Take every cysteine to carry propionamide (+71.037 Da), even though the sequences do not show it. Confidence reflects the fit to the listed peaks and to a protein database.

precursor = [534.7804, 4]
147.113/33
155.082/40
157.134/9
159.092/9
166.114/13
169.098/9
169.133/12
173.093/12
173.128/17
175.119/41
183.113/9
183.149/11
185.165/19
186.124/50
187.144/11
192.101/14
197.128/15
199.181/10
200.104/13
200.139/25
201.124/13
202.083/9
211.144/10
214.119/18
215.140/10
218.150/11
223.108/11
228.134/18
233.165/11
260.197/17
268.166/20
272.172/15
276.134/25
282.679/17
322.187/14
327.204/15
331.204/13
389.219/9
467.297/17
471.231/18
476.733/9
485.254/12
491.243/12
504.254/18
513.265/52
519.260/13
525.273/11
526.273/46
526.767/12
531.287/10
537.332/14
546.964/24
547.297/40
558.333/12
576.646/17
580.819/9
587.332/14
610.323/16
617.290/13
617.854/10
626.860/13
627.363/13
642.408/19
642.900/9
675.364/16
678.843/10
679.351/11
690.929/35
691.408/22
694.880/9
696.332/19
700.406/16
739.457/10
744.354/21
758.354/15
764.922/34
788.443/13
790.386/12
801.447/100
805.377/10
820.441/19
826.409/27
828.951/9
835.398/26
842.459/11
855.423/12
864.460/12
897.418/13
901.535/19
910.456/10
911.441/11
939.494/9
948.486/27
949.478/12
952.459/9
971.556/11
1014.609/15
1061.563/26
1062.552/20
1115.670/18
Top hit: GSYTAQFEHTILLRPTCK (99%)
Modifications: only the fixed ones
Theoretical neutral mass: 2135.0834 Da
Explained intensity: 16%
Bond coverage: 12 of 17
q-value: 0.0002
Protein: Methionine aminopeptidase 2 (METAP2, P50579)
Residues: 452-469
Protein's organism: Homo sapiens
Stretches of unproven order: G1-Y3, F7-E8, P15-C17
Fragment ions:
147.113 y1
519.260 y4
558.333 y9^2
576.646 y14^3
610.323 y15^3
617.854 y10-H2O^2
626.860 y10^2
627.363 y10^2 isotope
675.364 y5
764.922 y12^2
788.443 y6
820.441 y13-NH3^2
828.951 y13^2
864.460 y14^2
901.535 y7
1014.609 y8
1115.670 y9

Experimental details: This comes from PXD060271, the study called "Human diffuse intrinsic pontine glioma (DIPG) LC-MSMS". Species of origin: Homo sapiens. Enzymatic digestion was performed using trypsin. Instrument used: Q Exactive HF. Fragmentation used: HCD.